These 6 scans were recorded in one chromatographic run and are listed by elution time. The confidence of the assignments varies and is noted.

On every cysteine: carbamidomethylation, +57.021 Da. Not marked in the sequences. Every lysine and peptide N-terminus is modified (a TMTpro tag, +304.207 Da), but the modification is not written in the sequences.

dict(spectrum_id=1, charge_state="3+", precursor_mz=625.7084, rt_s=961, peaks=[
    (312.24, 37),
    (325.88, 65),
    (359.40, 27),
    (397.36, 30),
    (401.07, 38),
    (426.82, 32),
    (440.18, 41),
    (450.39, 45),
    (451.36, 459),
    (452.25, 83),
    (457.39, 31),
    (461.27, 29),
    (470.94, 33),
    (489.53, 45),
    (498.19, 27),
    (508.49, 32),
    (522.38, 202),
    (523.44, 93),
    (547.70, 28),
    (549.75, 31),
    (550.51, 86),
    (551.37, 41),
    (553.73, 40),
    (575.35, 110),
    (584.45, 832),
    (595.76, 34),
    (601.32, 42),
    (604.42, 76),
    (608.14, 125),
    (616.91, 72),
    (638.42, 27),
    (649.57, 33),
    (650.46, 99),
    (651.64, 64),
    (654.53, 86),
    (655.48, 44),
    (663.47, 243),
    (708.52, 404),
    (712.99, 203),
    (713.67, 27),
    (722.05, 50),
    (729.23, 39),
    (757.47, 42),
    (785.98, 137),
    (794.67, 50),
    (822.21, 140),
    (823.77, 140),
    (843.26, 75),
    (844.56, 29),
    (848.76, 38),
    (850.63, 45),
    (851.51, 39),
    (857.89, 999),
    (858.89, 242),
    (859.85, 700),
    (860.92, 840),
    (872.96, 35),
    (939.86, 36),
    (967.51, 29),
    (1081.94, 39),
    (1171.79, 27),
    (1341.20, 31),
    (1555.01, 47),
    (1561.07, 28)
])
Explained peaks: 451.36 y1 +K, 550.51 y2 +V, 708.52 y4 +SA, 967.51 y7 +SGD, 757.47 y10++ +KGG, 794.67 b2 +GK, 584.45 b7++, 663.47 b9++ +SA, 712.99 b10++ +V, 604.42 y3-NH3, 575.35 b7-H2O++, 654.53 b9-H2O++, 823.77 a3 or y5, 452.25 y1 13C, 551.37 y2 13C
Proposed peptide: GKGGSGDSAVK [95%]
Neutral mass: 1874.103 Da

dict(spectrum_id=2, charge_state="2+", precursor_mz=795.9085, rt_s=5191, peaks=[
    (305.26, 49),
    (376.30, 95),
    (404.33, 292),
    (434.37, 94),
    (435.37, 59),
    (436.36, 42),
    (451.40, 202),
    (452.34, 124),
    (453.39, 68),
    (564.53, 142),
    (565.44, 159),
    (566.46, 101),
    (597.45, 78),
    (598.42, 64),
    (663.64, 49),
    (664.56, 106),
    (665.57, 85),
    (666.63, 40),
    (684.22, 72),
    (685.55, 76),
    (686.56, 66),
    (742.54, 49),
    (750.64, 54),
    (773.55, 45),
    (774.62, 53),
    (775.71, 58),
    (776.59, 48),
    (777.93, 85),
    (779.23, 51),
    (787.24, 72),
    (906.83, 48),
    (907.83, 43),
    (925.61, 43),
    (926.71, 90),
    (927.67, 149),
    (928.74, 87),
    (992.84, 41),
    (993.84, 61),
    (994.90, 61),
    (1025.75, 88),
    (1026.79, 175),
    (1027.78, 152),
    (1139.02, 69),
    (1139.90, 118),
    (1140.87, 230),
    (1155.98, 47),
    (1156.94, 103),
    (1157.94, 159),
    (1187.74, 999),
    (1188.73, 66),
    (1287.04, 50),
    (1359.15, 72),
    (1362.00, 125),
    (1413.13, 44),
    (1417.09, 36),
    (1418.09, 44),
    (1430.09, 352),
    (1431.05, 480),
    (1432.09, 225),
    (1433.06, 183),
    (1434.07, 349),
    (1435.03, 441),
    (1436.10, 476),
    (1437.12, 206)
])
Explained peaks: none
Proposed peptide: unknown
Neutral mass: 1589.802 Da

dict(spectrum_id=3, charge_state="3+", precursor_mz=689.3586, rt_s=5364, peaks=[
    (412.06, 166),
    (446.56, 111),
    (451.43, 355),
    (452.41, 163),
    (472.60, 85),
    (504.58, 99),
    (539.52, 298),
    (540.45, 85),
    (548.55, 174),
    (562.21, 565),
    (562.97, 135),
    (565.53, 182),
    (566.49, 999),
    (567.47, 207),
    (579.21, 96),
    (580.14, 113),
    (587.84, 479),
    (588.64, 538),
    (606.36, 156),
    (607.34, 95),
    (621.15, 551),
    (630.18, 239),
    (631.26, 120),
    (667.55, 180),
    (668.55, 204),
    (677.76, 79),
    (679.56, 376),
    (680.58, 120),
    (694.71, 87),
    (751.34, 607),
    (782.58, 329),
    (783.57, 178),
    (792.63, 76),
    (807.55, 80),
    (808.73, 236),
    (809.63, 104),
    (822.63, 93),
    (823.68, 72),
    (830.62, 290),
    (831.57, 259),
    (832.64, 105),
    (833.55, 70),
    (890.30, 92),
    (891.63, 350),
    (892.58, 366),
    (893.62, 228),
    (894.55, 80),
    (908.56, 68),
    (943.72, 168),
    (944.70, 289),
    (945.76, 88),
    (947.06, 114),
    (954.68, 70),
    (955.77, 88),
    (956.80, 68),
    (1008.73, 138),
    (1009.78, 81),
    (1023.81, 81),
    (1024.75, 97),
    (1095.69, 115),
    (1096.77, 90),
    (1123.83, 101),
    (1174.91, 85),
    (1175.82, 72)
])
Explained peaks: 451.43 y1 +K, 566.49 y2 +D, 679.56 y3 +L, 668.55 b3 +ESF, 782.58 b4 +N, 1008.73 b6 +PE, 1095.69 b7 +S, 630.18 b8++ +Y, 694.71 b9++ +E, 751.34 b10++ +L, 954.68 y5-NH3, 539.52 b7-H2O++, 621.15 b8-H2O++, 548.55 b7++ or y2-H2O, 567.47 y2 13C, 680.58 y3 13C, 783.57 b4 13C, 1009.78 b6 13C, 1096.77 b7 13C
Proposed peptide: ESFNPESYELDK [90%]
Neutral mass: 2065.054 Da

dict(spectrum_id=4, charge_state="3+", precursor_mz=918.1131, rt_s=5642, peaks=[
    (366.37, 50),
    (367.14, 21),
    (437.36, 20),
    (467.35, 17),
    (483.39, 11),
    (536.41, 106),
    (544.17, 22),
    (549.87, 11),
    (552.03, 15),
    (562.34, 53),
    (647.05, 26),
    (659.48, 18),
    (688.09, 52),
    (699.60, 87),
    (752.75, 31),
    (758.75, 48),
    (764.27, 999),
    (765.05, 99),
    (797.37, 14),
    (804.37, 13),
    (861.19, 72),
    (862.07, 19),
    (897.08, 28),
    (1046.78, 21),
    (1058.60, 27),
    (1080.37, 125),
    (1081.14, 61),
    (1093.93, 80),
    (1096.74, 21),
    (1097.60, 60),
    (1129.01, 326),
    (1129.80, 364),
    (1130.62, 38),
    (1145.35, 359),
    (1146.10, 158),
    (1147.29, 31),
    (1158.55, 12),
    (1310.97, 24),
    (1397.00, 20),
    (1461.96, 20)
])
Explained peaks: none
Proposed peptide: no confident match
Neutral mass: 2751.317 Da

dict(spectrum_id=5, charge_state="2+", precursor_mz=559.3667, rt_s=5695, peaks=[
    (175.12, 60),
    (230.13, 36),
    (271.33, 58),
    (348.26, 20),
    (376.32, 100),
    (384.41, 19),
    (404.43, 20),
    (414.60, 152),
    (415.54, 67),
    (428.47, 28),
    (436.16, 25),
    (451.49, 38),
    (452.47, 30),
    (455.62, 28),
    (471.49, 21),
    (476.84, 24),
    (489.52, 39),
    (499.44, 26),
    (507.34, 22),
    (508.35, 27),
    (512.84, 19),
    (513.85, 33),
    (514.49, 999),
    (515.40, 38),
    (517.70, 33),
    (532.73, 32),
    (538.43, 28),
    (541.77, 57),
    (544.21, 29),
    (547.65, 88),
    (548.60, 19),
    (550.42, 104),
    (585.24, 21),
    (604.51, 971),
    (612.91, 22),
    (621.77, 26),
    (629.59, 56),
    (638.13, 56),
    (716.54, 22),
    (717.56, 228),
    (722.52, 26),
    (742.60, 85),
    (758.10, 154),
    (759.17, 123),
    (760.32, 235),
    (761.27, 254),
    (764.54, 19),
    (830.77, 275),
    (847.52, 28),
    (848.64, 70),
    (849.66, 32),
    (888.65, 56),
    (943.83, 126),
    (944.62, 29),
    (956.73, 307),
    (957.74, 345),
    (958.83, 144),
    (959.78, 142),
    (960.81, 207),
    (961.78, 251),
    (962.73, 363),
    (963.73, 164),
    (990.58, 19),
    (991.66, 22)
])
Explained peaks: 175.12 y1 +R, 514.49 y4 +IIL, 629.59 y5 +D, 742.60 y6 +I, 376.32 b1 +A, 489.52 b2 +I, 604.51 b3 +D, 717.56 b4 +I, 830.77 b5 +I, 943.83 b6 +L, 271.33 y2-NH3, 384.41 y3-NH3, 471.49 b2-H2O, 348.26 a1, 550.42 precursor-H2O++, 515.40 y4 13C
Proposed peptide: AIDIILR [40%] / ALDILIR [40%]
These differ only by I and L, which have the same mass.
Neutral mass: 1116.719 Da

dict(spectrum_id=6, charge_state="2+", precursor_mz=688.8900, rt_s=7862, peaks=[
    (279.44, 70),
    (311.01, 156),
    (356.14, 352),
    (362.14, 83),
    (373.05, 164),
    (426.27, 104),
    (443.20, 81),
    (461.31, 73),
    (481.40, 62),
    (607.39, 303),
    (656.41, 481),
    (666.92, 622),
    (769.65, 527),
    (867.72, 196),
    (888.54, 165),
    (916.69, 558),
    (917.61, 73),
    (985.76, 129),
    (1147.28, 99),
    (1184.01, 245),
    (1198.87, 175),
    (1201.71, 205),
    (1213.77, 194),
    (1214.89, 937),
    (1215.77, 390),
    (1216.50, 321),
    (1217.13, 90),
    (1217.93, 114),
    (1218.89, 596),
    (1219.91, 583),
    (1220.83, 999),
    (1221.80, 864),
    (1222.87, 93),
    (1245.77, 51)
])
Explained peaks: none
Proposed peptide: unknown
Neutral mass: 1375.765 Da

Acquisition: Origin (species): Homo sapiens. HEK293T lysate mixed with EGTA, CaCl2, MgCl2 or both, heated 42-62 °C, soluble fraction collected; reduced, alkylated, SP3 cleanup, LysC/trypsin digestion, TMTpro labelling, fractionation; Orbitrap Eclipse LC-MS/MS. Sample details: strain: HEK293T; material: cell lysate, soluble fraction after heating; treatment: thermal gradient 42-62 °C (PISA). The digestion used trypsin. The peptide ions were fragmented by CID; the mass spectrometer was Orbitrap Eclipse. Fragment masses are of low resolution, good to about 0.5 m/z.